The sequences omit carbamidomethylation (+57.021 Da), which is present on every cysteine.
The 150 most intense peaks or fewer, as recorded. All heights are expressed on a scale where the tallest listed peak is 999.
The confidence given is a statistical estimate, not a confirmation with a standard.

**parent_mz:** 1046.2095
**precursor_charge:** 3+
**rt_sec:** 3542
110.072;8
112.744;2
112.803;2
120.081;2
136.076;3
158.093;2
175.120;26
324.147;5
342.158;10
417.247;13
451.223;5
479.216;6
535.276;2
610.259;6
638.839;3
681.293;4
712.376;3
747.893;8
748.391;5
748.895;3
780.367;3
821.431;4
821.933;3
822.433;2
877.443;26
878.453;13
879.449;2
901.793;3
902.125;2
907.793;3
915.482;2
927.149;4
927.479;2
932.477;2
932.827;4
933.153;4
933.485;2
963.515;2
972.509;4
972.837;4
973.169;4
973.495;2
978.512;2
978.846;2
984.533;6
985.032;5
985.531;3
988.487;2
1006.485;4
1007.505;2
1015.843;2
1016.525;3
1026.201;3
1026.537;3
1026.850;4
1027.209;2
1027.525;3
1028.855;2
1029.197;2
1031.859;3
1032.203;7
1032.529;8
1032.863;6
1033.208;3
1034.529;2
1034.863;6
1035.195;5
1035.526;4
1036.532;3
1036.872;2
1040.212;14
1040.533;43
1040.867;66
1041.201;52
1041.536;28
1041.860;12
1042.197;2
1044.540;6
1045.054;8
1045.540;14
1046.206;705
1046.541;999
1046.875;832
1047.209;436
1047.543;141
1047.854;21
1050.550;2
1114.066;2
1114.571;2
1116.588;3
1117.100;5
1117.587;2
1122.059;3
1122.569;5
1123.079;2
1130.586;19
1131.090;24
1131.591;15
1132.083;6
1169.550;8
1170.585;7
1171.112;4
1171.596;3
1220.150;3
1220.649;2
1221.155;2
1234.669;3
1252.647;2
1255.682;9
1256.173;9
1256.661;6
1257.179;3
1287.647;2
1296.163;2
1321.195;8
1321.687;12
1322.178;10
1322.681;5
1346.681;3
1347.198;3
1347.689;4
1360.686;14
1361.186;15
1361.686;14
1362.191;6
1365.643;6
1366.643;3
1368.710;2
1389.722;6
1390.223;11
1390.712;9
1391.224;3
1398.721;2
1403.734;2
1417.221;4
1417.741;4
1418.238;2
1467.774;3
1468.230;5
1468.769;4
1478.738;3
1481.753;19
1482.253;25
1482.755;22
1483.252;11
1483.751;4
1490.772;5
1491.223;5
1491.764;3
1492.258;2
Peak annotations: y1 = 175.12, y3 = 417.25, y7 = 877.44, y8 = 1006.49, y9 = 1169.55, y18^2 = 1044.54, b3 = 342.16, b4 = 479.22, b5 = 610.26, b6 = 681.29, b7 = 780.37, b12^2 = 638.84, b13^2 = 712.38, b14^2 = 747.89, b15^2 = 821.43, b18^2 = 984.53, b20^2 = 1130.59, b22^2 = 1252.65, b23^2 = 1296.16, b24^2 = 1360.69, b25^2 = 1417.22, b26^2 = 1481.75, y1-NH3 = 158.09, y8-H2O = 988.49, y11-NH3 = 1365.64, y12-NH3 = 1478.74, y17-NH3^2 = 1007.51, y19-NH3^2 = 1114.07, y21-NH3^2 = 1220.15, y23-NH3^2 = 1321.20, y24-NH3^2 = 1389.72, b3-H2O = 324.15, b23-NH3^2 = 1287.65, a4 = 451.22, prec-H2O^3 = 1040.21, prec-NH3^3 = 1040.53, prec^3 = 1046.21, immonium H = 110.07, immonium F = 120.08, immonium Y = 136.08, b14^2 iso1 = 748.39, b14^2 iso2 = 748.90, b15^2 iso1 = 821.93, b15^2 iso2 = 822.43, y7 iso1 = 878.45, y7 iso2 = 879.45, b18^2 iso1 = 985.03, b18^2 iso2 = 985.53, prec-NH3^3 iso1 = 1040.87, prec-NH3^3 iso2 = 1041.20, prec-NH3^3 iso3 = 1041.54, prec^3 iso1 = 1046.54, prec^3 iso2 = 1046.88, prec^3 iso3 = 1047.21, y19-NH3^2 iso1 = 1114.57, b20^2 iso1 = 1131.09, b20^2 iso2 = 1131.59, b20^2 iso3 = 1132.08, y21-NH3^2 iso1 = 1220.65, y21-NH3^2 iso2 = 1221.16, y23-NH3^2 iso1 = 1321.69, y23-NH3^2 iso2 = 1322.18, y23-NH3^2 iso3 = 1322.68, b24^2 iso1 = 1361.19, b24^2 iso2 = 1361.69, b24^2 iso3 = 1362.19, y11-NH3 iso1 = 1366.64, y24-NH3^2 iso1 = 1390.22, b26^2 iso1 = 1482.25, b26^2 iso2 = 1482.76, b26^2 iso3 = 1483.25
Match: FGHHMAVLRGAVFAFLGRYEPFSEIER
How sure: confident, 99%
Modified residues: none | Precursor mass error: +6.4 ppm | Intensity explained: 89% | Bonds covered: 18 of 26 | Organism: Homo sapiens | Observed mass: 3135.607 Da

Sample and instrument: Sample from Homo sapiens. Proteins were cut into peptides with trypsin. Peptides were fragmented with HCD.